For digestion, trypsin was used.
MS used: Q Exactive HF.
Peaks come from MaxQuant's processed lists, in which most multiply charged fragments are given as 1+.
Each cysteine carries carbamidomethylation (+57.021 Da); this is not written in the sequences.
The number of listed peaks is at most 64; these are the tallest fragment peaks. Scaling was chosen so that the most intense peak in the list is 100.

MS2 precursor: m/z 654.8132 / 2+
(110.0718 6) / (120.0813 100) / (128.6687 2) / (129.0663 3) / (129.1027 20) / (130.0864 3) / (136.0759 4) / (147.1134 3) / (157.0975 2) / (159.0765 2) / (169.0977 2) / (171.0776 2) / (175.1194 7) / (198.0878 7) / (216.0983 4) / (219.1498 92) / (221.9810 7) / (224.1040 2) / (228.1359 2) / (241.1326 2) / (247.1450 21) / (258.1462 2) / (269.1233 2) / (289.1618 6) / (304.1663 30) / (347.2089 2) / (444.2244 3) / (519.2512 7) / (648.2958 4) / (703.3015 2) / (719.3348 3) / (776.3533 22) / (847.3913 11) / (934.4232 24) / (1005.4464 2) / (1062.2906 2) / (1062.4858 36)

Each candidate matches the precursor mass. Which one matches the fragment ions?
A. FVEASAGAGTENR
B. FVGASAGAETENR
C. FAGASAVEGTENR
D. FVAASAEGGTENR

FVGASAGAETENR, option B.

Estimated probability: 99%
Explained peaks:
  120.08 imm. F
  219.15 a2
  1062.49 y11
  304.17 b3
  934.42 y9
  776.35 y7
  247.15 b2
  129.10 int VG-CO
  847.39 y8
  519.25 y4
  175.12 y1
  198.09 int GAS-H2O
  289.16 y2
  648.30 y5
  216.10 int GAS
  444.22 b5-H2O
  129.07 int GA
  719.33 y6
  228.14 int VGA
  157.10 int VG
  159.08 int AS